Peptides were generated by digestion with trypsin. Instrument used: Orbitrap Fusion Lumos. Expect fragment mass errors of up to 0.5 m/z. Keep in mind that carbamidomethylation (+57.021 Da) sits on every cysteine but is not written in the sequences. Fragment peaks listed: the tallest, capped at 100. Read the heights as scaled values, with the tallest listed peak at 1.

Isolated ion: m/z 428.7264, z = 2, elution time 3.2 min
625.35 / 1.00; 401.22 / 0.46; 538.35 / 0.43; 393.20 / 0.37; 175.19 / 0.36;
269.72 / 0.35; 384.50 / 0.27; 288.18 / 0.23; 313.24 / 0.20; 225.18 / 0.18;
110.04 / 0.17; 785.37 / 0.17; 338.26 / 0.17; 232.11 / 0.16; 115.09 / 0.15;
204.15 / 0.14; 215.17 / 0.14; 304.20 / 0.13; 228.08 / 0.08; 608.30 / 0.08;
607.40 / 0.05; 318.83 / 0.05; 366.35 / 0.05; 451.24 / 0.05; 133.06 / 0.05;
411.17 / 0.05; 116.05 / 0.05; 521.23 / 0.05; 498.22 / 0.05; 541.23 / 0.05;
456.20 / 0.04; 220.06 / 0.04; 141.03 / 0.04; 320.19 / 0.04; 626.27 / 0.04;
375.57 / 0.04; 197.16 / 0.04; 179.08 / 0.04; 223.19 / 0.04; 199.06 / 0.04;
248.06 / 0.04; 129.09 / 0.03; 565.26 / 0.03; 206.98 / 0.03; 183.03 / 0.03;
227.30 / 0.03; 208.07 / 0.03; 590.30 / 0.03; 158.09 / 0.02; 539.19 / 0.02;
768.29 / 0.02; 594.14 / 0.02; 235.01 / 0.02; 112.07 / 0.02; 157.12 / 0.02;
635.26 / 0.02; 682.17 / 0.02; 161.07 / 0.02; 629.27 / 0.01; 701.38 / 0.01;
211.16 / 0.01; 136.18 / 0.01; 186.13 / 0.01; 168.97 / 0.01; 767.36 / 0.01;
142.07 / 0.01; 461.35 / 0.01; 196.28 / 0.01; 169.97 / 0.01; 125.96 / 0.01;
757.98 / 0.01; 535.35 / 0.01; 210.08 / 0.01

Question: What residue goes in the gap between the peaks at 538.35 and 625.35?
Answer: They sit 87.00 apart, and that matches serine (S) (residue mass 87.03).

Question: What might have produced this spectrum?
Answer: ACSHLIR (confident)

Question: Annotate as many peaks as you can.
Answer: imm. H at 110.04, y1-NH3 at 158.09, y1 at 175.19, a2 at 204.15, b2 at 232.11, y4^2 at 269.72, y2 at 288.18, y5-H2O^2 at 304.20, y5^2 at 313.24, y6^2 at 393.20, y3 at 401.22, b4 at 456.20, y4-NH3 at 521.23, y4 at 538.35, y4+i at 539.19, a5 at 541.23, y5-H2O at 607.40, y5-NH3 at 608.30, y5 at 625.35, y5+i at 626.27, y6-NH3 at 768.29, y6 at 785.37

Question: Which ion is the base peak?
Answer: For m/z 625.35, the assignment is y5: the last 5 residues (SHLIR), charge 1+.